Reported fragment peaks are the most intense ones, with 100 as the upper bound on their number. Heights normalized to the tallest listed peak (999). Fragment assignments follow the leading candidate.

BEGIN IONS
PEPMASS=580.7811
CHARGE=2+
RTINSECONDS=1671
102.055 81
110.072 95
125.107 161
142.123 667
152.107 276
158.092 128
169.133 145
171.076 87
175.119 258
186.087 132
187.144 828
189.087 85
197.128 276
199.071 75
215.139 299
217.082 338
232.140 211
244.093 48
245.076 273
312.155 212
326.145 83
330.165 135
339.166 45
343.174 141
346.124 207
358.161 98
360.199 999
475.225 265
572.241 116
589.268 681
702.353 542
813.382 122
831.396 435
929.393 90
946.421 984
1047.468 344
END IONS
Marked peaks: 175.12 [y1]; 232.14 [y2]; 360.20 [y3]; 475.23 [y4]; 589.27 [y5]; 702.35 [y6]; 831.40 [y7]; 946.42 [y8]; 1047.47 [y9]; 215.14 [b2]; 330.17 [b3]; 158.09 [y1-NH3]; 343.17 [y3-NH3]; 572.24 [y5-NH3]; 813.38 [y7-H2O]; 929.39 [y8-NH3]; 197.13 [b2-H2O]; 312.16 [b3-H2O]; 187.14 [a2]; 186.09 [int. QG]; 189.09 [int. TD-CO]; 199.07 [int. TD-H2O]; 217.08 [int. TD]; 244.09 [int. DQ]; 245.08 [int. DE]; 346.12 [int. TDE]; 358.16 [int. DEL]; 102.06 [Imm-E]
Call: LTDELNDQGR
Est. probability: 0.99
Modifications: none
Chemical formula: C46H77N15O20
Theoretical neutral mass: 1159.5469 Da
Precursor error: +0.6 ppm
Bond coverage: 9 of 9
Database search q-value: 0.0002
Precursor neutral mass: 1159.548 Da
Stretches of unproven order: none

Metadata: This sample is of Synechococcus elongatus PCC 7942 = FACHB-805 origin. Experimental condition: strain: PCC 7942; material: isolated thylakoid membranes; genotype: wild type; medium: BG11; treatment: growth light (40 µmol photons m-2 s-1); time: 14 days. Proteins were cut into peptides with trypsin. Note that the instrument was Q Exactive.